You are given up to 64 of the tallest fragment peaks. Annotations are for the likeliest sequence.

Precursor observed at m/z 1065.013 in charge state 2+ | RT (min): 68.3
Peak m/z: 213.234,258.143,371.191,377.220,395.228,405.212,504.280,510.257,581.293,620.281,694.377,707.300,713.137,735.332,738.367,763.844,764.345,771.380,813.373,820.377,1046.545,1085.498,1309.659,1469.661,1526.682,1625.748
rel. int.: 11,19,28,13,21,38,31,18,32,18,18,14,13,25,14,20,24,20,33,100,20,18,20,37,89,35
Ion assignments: y7+ 820.377 | y15+ 1526.682 | b4+ 405.212 | y14+ 1469.661 | y16+ 1625.748 | y16++ 813.373 | b5+ 504.280 | y14++ 735.332 | y15++ 13C 764.345 | b14+ 1309.659 | y15++ 763.844 | b3+ 258.143 | y10+ 1085.498 | a4+ 377.220
Interpretation: SGLFVVGPESAGAHPGPAC[+57.0215]YR - strong, 90%
Elemental formula: C94H141N27O28S | Monoisotopic mass: 2128.0160 Da | Intensity explained: 69% | Backbone bonds with an ion: 7 of 20 | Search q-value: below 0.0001 | Source protein: 5-oxoprolinase (OPLAH, O14841) | Position in protein: 364-384 | Organism: Homo sapiens | Residues whose order the peaks leave open: S1-L3, P8-A11, G12-H14, P15-R21

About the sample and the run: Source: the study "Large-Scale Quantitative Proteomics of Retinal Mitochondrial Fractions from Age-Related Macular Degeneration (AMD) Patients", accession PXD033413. organism=Homo sapiens. The sample: material: retinal pigment epithelium, organelle-enriched fraction; clinical group: no AMD (Minnesota Grading System stage 1). Enzyme: trypsin. The data come from Orbitrap Fusion Lumos.